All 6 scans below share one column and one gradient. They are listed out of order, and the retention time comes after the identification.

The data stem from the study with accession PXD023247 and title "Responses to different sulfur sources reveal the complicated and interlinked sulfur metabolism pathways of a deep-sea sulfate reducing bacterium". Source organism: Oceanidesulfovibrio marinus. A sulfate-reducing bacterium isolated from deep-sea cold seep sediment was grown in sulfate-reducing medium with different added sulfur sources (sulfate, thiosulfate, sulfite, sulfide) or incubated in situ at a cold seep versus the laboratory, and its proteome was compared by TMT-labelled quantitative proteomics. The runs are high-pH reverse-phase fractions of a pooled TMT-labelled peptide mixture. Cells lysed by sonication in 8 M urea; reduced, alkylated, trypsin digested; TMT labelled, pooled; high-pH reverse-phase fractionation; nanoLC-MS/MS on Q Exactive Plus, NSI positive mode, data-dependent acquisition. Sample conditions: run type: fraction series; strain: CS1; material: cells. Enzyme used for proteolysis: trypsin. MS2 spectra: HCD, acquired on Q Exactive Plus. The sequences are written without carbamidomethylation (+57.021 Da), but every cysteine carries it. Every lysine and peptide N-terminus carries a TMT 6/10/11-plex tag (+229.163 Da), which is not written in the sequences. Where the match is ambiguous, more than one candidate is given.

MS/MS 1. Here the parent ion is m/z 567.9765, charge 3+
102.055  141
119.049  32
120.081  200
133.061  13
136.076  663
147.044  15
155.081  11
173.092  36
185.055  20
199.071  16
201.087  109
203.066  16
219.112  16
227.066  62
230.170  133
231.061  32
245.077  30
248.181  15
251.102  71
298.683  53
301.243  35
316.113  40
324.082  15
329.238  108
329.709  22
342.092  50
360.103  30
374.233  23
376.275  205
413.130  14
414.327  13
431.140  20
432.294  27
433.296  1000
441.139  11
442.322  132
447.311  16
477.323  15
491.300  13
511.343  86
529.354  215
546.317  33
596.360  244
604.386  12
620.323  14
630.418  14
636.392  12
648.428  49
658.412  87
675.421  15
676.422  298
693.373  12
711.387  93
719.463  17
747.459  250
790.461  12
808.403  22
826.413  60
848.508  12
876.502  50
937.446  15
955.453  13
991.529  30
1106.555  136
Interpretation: VISFAEDDYGK
Confidence: near certain
Peak annotations: {"433.296": "y(2)", "136.076": "imm(Y)", "676.422": "b(4)", "747.459": "b(5)", "596.360": "y(3)", "529.354": "b(3)", "376.275": "y(1)", "120.081": "imm(F)", "102.055": "imm(E)", "1106.555": "b(8)", "230.170": "tag ion", "442.322": "b(2)", "201.087": "internal AE", "329.238": "b(1)", "711.387": "y(4)", "658.412": "b(4)-H2O", "511.343": "b(3)-H2O", "227.066": "internal ED-H2O", "826.413": "y(5)", "298.683": "y(3)++", "342.092": "internal EDD-H2O", "876.502": "b(6)", "648.428": "a(4)", "316.113": "internal AED", "173.092": "internal AE-CO", "301.243": "a(1)", "231.061": "internal DD", "991.529": "b(7)", "360.103": "internal EDD", "245.077": "internal ED", "808.403": "y(5)-H2O", "431.140": "internal AEDD", "719.463": "a(5)", "203.066": "internal DD-CO", "219.112": "internal FA", "937.446": "y(6)-H2O", "955.453": "y(6)", "414.327": "a(2)", "693.373": "y(4)-H2O", "848.508": "a(6)"}
Recorded at 41.0 min

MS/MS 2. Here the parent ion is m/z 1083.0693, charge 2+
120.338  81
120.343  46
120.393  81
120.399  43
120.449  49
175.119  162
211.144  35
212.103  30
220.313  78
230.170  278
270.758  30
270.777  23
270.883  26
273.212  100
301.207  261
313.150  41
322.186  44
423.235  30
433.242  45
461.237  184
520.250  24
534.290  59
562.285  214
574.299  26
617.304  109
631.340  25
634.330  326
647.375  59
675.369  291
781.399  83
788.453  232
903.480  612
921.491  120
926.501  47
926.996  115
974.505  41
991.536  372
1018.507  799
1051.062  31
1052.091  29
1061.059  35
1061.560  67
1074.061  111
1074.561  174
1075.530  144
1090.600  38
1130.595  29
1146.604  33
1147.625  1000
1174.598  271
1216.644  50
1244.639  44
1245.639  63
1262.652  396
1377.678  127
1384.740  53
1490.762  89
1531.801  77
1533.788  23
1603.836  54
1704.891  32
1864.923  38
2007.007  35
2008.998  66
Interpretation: ACTLLDN(+0.98)GVPLFPNTFR
Confidence: near certain
Peak annotations: {"1147.625": "y(10)", "1018.507": "b(7)", "903.480": "b(6)", "1262.652": "y(11)", "991.536": "y(8)", "634.330": "y(5)", "675.369": "b(4)", "230.170": "tag ion", "1174.598": "b(9)", "301.207": "b(1)", "788.453": "b(5)", "562.285": "b(3)", "461.237": "b(2)", "1074.561": "precursor-NH3++", "175.119": "y(1)", "1075.530": "b(8)", "1377.678": "y(12)", "1074.061": "precursor-H2O++", "617.304": "y(5)-NH3", "273.212": "a(1)", "1490.762": "y(13)", "781.399": "y(6)", "1531.801": "b(12)", "1245.639": "y(11)-H2O isotope", "647.375": "a(4)", "534.290": "a(3)", "1603.836": "y(14)", "1384.740": "b(11)", "433.242": "a(2)", "322.186": "y(2)", "1244.639": "y(11)-H2O", "313.150": "internal PNT", "974.505": "y(8)-NH3", "1090.600": "y(9)", "1864.923": "y(16)", "211.144": "internal PL", "1146.604": "a(9)", "1704.891": "y(15)", "212.103": "internal PN", "423.235": "y(3)", "1130.595": "y(10)-NH3", "520.250": "y(4)-NH3"}
Recorded at 56.0 min

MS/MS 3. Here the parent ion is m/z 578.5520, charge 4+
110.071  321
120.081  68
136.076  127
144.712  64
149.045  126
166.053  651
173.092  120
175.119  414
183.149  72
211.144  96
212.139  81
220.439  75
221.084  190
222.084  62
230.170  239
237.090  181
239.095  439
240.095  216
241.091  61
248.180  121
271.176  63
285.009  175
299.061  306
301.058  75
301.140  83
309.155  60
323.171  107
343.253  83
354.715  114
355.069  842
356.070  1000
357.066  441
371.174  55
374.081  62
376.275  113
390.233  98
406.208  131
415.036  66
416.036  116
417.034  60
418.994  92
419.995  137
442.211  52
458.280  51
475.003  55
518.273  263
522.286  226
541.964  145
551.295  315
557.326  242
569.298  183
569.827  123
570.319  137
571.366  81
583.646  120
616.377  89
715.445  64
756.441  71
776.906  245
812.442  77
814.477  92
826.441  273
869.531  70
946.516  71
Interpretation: DIIHAIAAHHEDVPPQTAM(+15.99)
Confidence: very likely
Peak annotations: {"166.053": "y(1)", "110.071": "imm(H)", "551.295": "b(13)+++", "826.441": "b(13)++", "518.273": "b(12)+++", "776.906": "b(12)++", "230.170": "tag ion", "237.090": "y(2)", "173.092": "y(2)-CH4SO", "583.646": "b(14)+++", "354.715": "b(4)++", "323.171": "internal PPQ", "390.233": "b(5)++", "571.366": "b(3)", "458.280": "b(2)"}
Recorded at 31.9 min

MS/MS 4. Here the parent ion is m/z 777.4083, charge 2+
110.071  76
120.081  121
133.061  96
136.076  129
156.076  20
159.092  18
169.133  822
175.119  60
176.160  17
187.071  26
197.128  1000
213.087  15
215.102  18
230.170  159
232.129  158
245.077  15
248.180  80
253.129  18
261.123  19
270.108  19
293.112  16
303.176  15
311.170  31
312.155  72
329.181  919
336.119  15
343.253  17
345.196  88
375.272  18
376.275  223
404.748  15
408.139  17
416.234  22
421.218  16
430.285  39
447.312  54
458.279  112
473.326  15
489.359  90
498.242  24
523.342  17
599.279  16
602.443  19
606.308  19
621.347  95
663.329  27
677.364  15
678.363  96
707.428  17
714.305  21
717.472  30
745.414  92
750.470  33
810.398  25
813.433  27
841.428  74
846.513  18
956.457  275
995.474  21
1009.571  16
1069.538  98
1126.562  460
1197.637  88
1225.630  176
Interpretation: DIYGYDLGVPVN
Confidence: near certain
Peak annotations: {"197.128": "internal VP", "329.181": "y(3)", "169.133": "internal VP-CO", "1126.562": "b(8)", "956.457": "b(6)", "1225.630": "b(9)", "230.170": "tag ion", "232.129": "y(2)", "136.076": "imm(Y)", "458.279": "b(2)", "1069.538": "b(7)", "678.363": "b(4)", "133.061": "y(1)", "621.347": "b(3)", "345.196": "b(1)", "1197.637": "a(9)", "841.428": "b(5)", "312.155": "y(3)-NH3", "430.285": "a(2)", "311.170": "y(3)-H2O", "813.433": "a(5)", "215.102": "y(2)-NH3", "336.119": "internal GYD"}
Recorded at 48.6 min

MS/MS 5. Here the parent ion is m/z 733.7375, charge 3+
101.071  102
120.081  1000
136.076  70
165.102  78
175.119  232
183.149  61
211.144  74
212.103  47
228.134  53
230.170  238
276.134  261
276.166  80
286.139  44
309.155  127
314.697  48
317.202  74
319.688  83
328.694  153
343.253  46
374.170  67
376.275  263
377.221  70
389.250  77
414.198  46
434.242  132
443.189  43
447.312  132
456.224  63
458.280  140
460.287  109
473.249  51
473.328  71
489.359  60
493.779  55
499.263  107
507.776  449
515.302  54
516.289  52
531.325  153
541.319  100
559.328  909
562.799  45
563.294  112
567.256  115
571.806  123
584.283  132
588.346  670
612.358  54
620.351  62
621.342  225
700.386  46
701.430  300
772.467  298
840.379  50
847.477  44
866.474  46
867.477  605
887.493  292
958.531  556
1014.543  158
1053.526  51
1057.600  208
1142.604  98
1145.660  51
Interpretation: VETPPNFQVAN(+0.98)AIGAALTR
Confidence: near certain
Peak annotations: {"120.081": "imm(F)", "559.328": "b(3)", "588.346": "y(6)", "867.477": "b(6)", "958.531": "y(10)", "701.430": "y(7)", "772.467": "y(8)", "887.493": "y(9)", "276.134": "internal FQ", "230.170": "tag ion", "175.119": "y(1)", "1057.600": "y(11)", "1014.543": "b(7)", "531.325": "y(5)", "458.280": "b(2)", "584.283": "internal PPNFQ", "309.155": "internal PPN", "460.287": "y(4)", "101.071": "imm(Q)", "541.319": "b(3)-H2O", "1142.604": "b(8)", "276.166": "y(2)", "389.250": "y(3)", "456.224": "internal PPNF", "228.134": "internal QV", "212.103": "internal PN", "414.198": "internal QVAN(+0.98)", "286.139": "internal VAN(+0.98)"}
Recorded at 54.5 min

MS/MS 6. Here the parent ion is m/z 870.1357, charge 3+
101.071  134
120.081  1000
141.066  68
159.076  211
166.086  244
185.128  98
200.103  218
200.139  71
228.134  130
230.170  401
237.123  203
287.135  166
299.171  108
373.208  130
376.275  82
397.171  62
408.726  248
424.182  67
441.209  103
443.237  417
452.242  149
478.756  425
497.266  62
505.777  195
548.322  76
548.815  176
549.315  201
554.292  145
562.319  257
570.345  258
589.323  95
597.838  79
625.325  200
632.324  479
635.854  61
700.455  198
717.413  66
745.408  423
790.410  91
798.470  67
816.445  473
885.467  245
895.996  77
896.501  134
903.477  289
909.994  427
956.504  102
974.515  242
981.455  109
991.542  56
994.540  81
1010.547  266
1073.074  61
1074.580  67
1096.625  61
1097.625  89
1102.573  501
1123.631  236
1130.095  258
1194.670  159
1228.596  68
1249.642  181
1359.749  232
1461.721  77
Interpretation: TWDIASAQFPDKPASANLAF
Confidence: near certain
Peak annotations: {"120.081": "imm(F)", "1102.573": "b(8)", "632.324": "b(3)", "816.445": "b(5)", "909.994": "b(12)++", "745.408": "b(4)", "230.170": "tag ion", "903.477": "b(6)", "570.345": "internal PDK", "1130.095": "b(17)++", "885.467": "b(6)-H2O", "166.086": "y(1)", "974.515": "b(7)", "1359.749": "y(11)", "200.103": "internal AQ", "159.076": "internal AS", "237.123": "y(2)", "1249.642": "b(9)", "287.135": "internal SAQ", "554.292": "internal PASANL", "101.071": "imm(Q)", "228.134": "internal NL", "299.171": "internal ANL", "441.209": "internal PASAN", "956.504": "b(7)-H2O", "185.128": "internal IA", "790.410": "y(8)", "1461.721": "b(11)", "200.139": "internal NL-CO", "141.066": "internal AS-H2O", "1074.580": "a(8)", "717.413": "a(4)", "1073.074": "b(16)++"}
Recorded at 54.2 min